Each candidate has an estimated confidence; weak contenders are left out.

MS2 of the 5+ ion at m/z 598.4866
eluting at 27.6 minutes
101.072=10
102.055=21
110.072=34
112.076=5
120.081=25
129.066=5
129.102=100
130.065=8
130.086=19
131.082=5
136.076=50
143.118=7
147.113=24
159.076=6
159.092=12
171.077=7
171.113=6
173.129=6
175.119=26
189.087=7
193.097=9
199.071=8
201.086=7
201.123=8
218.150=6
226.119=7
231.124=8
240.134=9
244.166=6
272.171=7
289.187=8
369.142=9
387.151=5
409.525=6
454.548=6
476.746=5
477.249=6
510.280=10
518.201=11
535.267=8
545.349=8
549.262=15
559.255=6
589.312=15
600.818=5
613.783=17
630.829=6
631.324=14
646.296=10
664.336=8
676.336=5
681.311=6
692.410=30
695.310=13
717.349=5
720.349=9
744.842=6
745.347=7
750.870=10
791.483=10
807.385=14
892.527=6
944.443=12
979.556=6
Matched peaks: 147.113 [y1 +K], 218.150 [y2 +A], 289.187 [y3 +A], 720.349 [y7], 807.385 [y8 +S], 944.443 [y9 +H], 750.870 [y14^2], 518.201 [b4], 646.296 [b5 +K], 549.262 [b10^2], 613.783 [b11^2 +E], 409.525 [b11^3], 695.310 [b12^2 +Y], 744.842 [b13^2 +V], 129.102 [y1-H2O], 130.086 [y1-NH3], 201.123 [y2-NH3], 101.072 [imm Q], 102.055 [imm E], 110.072 [imm H], 136.076 [imm Y], 745.347 [b13^2+i]
Putative IDs:
#1 DRMDKSAVGHEYVAEVEKHSSQTDAAK (prob. 0.90)
Mods: none; Theoretical neutral mass: 2987.4043 Da; Matched intensity: 53%; From protein: Hematopoietic lineage cell-specific protein (HCLS1, P14317); Precursor neutral mass: 2987.397 Da

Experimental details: Sample species: Homo sapiens. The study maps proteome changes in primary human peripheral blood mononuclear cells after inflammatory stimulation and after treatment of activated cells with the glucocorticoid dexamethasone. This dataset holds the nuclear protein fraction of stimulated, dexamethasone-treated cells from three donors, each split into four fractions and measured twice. The sample: material: peripheral blood mononuclear cells; treatment: inflammatory stimulation plus dexamethasone; extract: nuclear proteins; method: Q Exactive LC-MS/MS. The protease here was trypsin. Fragmentation used: HCD.